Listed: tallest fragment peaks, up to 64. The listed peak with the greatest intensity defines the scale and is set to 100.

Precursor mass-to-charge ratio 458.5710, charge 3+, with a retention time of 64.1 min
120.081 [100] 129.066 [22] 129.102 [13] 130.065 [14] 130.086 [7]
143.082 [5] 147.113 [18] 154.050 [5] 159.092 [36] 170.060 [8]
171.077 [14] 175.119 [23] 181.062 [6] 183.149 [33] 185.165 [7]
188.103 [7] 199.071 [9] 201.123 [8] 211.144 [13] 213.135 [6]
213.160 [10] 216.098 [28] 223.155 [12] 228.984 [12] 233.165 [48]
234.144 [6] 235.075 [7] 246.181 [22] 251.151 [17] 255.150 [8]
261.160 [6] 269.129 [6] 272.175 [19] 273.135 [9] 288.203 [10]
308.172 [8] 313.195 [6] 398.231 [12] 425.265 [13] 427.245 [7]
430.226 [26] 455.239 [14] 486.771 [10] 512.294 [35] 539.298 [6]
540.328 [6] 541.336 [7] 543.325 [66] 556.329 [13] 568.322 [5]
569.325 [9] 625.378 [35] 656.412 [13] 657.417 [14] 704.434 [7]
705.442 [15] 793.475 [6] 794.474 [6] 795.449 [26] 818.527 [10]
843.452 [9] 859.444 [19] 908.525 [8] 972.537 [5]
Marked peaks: 175.119 -> y1+ +R, 288.203 -> y2+ +L, 425.265 -> y3+ +H, 213.135 -> y3++, 512.294 -> y4+ +S, 625.378 -> y5+ +L, 313.195 -> y5++, 859.444 -> y7+ +SM[Oxidation], 430.226 -> y7++, 972.537 -> y8+ +L, 486.771 -> y8++, 216.098 -> b2+ +TN, 795.449 -> y7-CH4SO+, 908.525 -> y8-CH4SO+, 199.071 -> b2-NH3+, 188.103 -> a2+, 159.092 -> imm(W)
Possible identities: {"TNWLSM[Oxidation]LSHLR": "99%"}
Modifications: oxidation on M6
Error: -0.7 ppm
Matched intensity: 31%
Bonds covered: 8 of 10
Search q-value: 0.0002
Observed mass: 1372.691 Da
Residues whose order the peaks leave open: T1-N2, S5-M6

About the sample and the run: Conditions of this sample: organism: Metallosphaera javensis and Candidatus Micrarchaeota ARM-1; material: whole cells; treatment: co-culture with symbiont ARM-1. The protease here was trypsin. Which instrument and fragmentation? Orbitrap Exploris 480 and HCD.